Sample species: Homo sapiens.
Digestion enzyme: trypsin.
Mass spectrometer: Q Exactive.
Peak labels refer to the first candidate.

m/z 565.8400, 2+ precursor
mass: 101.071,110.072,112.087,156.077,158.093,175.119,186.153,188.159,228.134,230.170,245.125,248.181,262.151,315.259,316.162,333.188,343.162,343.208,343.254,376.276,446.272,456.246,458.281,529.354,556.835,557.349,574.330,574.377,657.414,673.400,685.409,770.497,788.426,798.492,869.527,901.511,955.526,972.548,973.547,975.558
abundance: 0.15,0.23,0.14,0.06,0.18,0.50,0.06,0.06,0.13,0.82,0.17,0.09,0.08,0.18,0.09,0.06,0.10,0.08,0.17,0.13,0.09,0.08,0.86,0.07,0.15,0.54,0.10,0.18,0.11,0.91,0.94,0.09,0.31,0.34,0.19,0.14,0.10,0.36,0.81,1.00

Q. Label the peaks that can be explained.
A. {"175.119": "y1", "262.151": "y2", "333.188": "y3", "446.272": "y4", "574.330": "y5", "673.400": "y6", "788.426": "y7", "343.254": "b1", "458.281": "b2", "557.349": "b3", "685.409": "b4", "798.492": "b5", "869.527": "b6", "158.093": "y1-NH3", "245.125": "y2-NH3", "316.162": "y3-NH3", "315.259": "a1", "529.354": "a3", "657.414": "a4", "770.497": "a5", "556.835": "p-H2O(2+)", "228.134": "int. VQ", "343.162": "int. DVQ", "456.246": "int. DVQL", "101.071": "Imm-Q", "112.087": "Imm-R-NH3", "230.170": "intact tag"}

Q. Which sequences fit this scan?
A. [+229.1629]-LDVQLASR (0.99)

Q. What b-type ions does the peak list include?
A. b1, b2, b3, b4, b5 and b6.

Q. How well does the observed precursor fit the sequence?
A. Since the calculated m/z is 565.8402, the error works out to -0.3 ppm.

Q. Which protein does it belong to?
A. COMM domain-containing protein 2 (COMMD2, Q86X83), residues 131 to 138.

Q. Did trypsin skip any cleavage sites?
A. None.